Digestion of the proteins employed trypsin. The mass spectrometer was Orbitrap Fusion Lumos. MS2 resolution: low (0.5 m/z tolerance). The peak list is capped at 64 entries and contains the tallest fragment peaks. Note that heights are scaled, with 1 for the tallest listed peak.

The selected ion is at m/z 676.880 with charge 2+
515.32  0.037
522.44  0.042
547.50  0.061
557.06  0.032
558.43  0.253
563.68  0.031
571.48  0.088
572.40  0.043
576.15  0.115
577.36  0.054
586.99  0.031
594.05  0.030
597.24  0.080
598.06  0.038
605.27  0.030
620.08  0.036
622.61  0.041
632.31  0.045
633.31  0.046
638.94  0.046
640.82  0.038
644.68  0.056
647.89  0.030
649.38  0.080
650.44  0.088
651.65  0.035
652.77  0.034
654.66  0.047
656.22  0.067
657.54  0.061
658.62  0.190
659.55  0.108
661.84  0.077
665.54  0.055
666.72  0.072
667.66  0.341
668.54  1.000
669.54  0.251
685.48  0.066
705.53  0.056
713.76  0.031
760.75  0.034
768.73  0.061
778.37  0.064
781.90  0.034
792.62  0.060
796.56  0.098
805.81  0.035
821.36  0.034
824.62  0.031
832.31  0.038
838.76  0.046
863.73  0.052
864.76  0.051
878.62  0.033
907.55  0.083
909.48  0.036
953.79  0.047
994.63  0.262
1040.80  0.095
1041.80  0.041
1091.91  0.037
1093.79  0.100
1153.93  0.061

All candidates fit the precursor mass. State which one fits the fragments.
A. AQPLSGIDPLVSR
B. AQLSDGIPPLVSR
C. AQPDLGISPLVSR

Answer: B
The number of matched b and y ions is 5 for A, 12 for B and 5 for C.

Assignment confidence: 0.99
Peaks accounted for: 515.32 (b5), 571.48 (y5), 572.40 (b6), 650.44 (y6-H2O), 667.66 (parent-H2O(2+)), 668.54 (y6), 669.54 (y6 M+1), 685.48 (b7), 1040.80 (y10), 1041.80 (y10 M+1)